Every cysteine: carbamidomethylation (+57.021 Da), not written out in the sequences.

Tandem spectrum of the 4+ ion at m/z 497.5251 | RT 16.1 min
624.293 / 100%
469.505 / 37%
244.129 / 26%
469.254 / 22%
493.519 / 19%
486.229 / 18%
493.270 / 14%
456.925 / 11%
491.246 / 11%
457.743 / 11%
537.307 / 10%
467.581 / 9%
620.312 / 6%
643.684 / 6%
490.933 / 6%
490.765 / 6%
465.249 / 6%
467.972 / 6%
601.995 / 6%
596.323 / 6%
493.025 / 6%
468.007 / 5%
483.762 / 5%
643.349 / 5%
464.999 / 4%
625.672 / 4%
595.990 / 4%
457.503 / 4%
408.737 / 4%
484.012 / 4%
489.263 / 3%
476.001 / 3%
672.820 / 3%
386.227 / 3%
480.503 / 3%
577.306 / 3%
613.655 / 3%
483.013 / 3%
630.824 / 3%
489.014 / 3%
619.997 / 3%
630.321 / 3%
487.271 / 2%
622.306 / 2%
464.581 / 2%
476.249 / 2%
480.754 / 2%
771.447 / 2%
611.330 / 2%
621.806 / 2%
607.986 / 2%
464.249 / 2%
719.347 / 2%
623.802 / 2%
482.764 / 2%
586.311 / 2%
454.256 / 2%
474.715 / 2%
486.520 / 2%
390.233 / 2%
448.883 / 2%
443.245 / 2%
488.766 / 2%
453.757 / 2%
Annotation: y7^2 at 408.737, b11^3 at 443.245, b8^2 at 457.743, y8-H2O^2 at 464.249, p-H2O^4 at 493.025, p-NH3^4 at 493.270, p-NH3^4 isotope at 493.519, y9^2 at 537.307, b10-H2O^2 at 577.306, b10^2 at 586.311, b6 at 643.349
Ranking:
1. RSSIAQRDKERAERATL, probability 0.90
Mods: none
Elemental formula: C80H143N31O28
Precursor mass error: -0.3 ppm
Bond coverage: 4 of 16
Protein match: FACT complex subunit (CHLRE_12g540076v5, A0A2K3D701)
Measured neutral mass: 1986.071 Da

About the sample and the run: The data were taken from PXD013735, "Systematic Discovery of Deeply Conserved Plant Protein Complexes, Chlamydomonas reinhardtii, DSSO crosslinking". Organism: Chlamydomonas reinhardtii. Conditions of this sample: run type: fraction series; strain: UTEX 90; material: whole-cell native extract; treatment: DSSO crosslinking (0.5 mM, 1 hour); extract: size exclusion chromatography fraction of native extract; fraction: SEC fraction 14. The proteins had been digested by chymotrypsin. These are CID spectra acquired on Orbitrap Fusion Lumos.